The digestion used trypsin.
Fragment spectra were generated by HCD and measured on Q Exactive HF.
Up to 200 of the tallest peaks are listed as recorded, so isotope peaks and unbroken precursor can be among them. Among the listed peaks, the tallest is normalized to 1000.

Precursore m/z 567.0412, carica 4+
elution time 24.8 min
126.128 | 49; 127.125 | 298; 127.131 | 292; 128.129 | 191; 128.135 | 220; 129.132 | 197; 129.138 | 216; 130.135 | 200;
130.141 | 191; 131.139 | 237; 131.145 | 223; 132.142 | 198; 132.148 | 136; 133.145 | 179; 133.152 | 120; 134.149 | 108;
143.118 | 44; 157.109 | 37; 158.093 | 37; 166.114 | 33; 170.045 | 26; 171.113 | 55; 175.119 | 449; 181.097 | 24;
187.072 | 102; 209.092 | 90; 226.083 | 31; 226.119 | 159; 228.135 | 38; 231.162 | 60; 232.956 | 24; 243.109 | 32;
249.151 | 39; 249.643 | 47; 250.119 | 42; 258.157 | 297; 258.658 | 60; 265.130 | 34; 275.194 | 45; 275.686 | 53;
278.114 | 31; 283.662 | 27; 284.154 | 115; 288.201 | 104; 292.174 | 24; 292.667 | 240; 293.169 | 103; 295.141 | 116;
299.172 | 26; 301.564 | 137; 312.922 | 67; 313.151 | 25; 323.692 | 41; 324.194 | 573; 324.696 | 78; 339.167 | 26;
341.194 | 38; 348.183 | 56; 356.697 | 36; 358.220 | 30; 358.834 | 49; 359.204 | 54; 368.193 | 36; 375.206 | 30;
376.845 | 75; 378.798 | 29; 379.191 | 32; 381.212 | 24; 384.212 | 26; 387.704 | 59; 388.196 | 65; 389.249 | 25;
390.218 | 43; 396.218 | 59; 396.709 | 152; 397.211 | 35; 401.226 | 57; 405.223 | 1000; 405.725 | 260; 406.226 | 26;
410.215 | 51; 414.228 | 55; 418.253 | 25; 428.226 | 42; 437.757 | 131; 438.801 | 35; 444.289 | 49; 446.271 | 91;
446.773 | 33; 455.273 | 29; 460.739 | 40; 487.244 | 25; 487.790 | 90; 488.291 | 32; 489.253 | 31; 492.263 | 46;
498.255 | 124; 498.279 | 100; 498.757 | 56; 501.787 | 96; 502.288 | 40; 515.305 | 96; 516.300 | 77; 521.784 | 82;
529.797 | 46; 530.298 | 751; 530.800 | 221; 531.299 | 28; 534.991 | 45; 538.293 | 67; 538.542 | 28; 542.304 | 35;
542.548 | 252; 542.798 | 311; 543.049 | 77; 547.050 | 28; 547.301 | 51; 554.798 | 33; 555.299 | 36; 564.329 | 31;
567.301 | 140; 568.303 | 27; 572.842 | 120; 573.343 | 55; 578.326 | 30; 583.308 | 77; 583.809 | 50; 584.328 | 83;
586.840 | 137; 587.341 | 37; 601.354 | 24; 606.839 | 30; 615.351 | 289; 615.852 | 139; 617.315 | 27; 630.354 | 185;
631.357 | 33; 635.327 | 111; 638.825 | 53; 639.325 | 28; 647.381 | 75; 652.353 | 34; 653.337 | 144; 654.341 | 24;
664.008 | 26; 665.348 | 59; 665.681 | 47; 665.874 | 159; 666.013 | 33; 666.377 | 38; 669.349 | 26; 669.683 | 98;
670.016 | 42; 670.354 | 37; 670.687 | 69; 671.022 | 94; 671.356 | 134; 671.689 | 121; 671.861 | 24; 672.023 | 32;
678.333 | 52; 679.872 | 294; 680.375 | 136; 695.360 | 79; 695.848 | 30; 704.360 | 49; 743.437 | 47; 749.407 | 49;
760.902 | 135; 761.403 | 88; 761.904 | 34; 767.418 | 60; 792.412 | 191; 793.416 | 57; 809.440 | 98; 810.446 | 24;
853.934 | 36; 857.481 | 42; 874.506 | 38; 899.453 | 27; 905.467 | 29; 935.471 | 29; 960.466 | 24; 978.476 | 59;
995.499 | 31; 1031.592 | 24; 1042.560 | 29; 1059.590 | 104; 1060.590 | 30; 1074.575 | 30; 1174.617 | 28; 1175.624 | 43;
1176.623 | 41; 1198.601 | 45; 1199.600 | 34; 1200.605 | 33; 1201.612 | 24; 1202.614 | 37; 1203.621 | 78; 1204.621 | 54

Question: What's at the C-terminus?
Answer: R = arginine.

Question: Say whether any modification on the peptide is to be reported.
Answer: Affirmative: a TMTpro tag on the N-terminus and phosphorylation on S13.

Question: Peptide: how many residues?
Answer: 17 residues long.

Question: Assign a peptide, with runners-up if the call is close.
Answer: [TMTpro]-RADLNQGIGEPQS[Phospho]PSRR
Estimated probability: 0.99
Also possible: -

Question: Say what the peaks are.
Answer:
126.128: reporter ion
127.125: reporter ion
127.131: reporter ion
128.129: reporter ion
128.135: reporter ion
129.132: reporter ion
129.138: reporter ion
130.135: reporter ion
130.141: reporter ion
131.139: reporter ion
131.145: reporter ion
132.142: reporter ion
132.148: reporter ion
133.145: reporter ion
133.152: reporter ion
134.149: reporter ion
143.118: internal GI-28
157.109: y1-18
158.093: y1-17
166.114: y2(2+)
171.113: internal GI
175.119: y1
187.072: internal AD
226.119: internal PQ
228.135: internal LN
231.162: b1(2+)
243.109: internal NQ
249.151: y4-18(2+)
249.643: y4-17(2+)
258.157: y4(2+)
258.658: y4(2+) isotope
292.667: y5-98(2+)
293.169: y5-98(2+) isotope
299.172: internal QGI
324.194: b3(2+)
324.696: b3(2+) isotope
341.194: internal PSR
356.697: y6-98(2+)
397.211: internal IGEP
401.226: y3-17
405.223: y7-98(2+)
405.725: y7-98(2+) isotope
406.226: y7-98(2+) 2nd isotope
418.253: y3
437.757: b5(2+)
498.255: y9-98(2+)
498.279: y4-17
498.757: y9-98(2+) isotope
501.787: b6(2+)
502.288: b6(2+) isotope
515.305: y4
521.784: b7-17(2+)
530.298: b7(2+)
530.800: b7(2+) isotope
531.299: b7(2+) 2nd isotope
542.548: precursor-98(4+)
542.798: precursor-98(4+) isotope
543.049: precursor-98(4+) 2nd isotope
554.798: y10-98(2+)
555.299: y10-98(2+) isotope
578.326: b8-17(2+)
583.308: y11-98(2+)
583.809: y11-98(2+) isotope
584.328: y5-98
586.840: b8(2+)
587.341: b8(2+) isotope
606.839: b9-17(2+)
615.351: b9(2+)
615.852: b9(2+) isotope
630.354: b3-17
631.357: b3-17 isotope
647.381: b3
671.356: b10-17(2+)
671.861: b10-17(2+) isotope
679.872: b10(2+)
680.375: b10(2+) isotope
704.360: y13-98(2+)
743.437: b4-17
760.902: y14-98(2+)
761.403: y14-98(2+) isotope
761.904: y14-98(2+) 2nd isotope
809.440: y7-98
810.446: y7-98 isotope
853.934: y16-98(2+)
857.481: b5-17
874.506: b5
995.499: y9-98
1031.592: a7
1042.560: b7-17
1059.590: b7
1060.590: b7 isotope

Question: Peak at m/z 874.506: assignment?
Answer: m/z 874.506 is identified as b5, representing the first 5 residues (RADLN), charge 1+.

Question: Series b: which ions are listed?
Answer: b1, b3, b5, b6, b7, b8, b9 and b10.

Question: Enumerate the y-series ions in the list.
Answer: y1, y2, y3 and y4.

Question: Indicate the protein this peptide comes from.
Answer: EF-hand domain-containing protein D2 (Efhd2, Q9D8Y0), residues 62 to 78.